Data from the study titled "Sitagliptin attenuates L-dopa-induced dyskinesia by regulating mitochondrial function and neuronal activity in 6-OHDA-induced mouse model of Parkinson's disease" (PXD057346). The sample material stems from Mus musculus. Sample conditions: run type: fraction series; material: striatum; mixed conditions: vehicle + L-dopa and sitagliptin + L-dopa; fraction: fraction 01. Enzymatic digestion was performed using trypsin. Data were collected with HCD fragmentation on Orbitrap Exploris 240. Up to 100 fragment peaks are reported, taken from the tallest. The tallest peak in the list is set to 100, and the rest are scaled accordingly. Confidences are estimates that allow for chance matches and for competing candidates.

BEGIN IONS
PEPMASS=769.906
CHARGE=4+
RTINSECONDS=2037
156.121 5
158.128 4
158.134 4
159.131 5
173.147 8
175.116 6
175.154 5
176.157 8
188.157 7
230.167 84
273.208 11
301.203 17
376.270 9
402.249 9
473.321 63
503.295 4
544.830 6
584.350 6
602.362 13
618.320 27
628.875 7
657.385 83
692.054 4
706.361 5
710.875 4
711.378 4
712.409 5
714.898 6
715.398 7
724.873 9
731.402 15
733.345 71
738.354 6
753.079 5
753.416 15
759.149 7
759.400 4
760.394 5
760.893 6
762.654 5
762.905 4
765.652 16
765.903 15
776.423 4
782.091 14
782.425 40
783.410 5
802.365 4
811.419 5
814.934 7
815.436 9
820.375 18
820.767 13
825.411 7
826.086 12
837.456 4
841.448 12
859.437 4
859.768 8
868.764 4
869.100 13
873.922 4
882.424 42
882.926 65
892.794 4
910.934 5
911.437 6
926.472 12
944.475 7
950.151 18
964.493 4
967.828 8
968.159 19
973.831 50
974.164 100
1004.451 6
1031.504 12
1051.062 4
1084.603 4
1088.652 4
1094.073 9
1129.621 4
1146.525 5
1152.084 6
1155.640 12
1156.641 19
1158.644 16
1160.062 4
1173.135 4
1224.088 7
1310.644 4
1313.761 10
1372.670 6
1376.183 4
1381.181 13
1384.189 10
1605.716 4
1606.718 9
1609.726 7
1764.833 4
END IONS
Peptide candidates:
  [+229.1629]-ATTDN[+0.9840]SPSSK[+229.1629]AEDGPAK[+229.1629]EEPK[+229.1629] [99%]
Molecular formula: C120[13C]16H222N28[15N]4O47 | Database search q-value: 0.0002 | Protein match: Neuromodulin (Gap43, P06837) | Residues: 137-157 | Protein's organism: Mus musculus | Precursor neutral mass: 3075.595 Da | Stretches of unproven order: P7-S8, S9-K10, P15-A16
Assigned peaks:
y1+: 376.27
y2+: 473.32
y3+: 602.36
y4+: 731.40
y5+: 1088.65
y5++: 544.83
y7++: 628.88
y8+: 1313.76
y8++: 657.39
y9++: 714.90
y11++: 814.93
y15+++: 753.08
y16+++: 782.09
b1+: 301.20
b2+: 402.25
b3+: 503.30
b4+: 618.32
b5+: 733.35
b6+: 820.38
b8+: 1004.45
b10++: 724.87
b11++: 760.39
b13++: 882.42
b14++: 910.93
b19+++: 868.76
y3-H2O+: 584.35
b6-H2O+: 802.37
a1+: 273.21
precursor-NH3++++: 765.65
whole tag: 230.17
y9++ isotope: 715.40
b11++ isotope: 760.89
precursor-NH3++++ isotope: 765.90
y11++ isotope: 815.44
b19+++ isotope: 869.10
b13++ isotope: 882.93
b14++ isotope: 911.44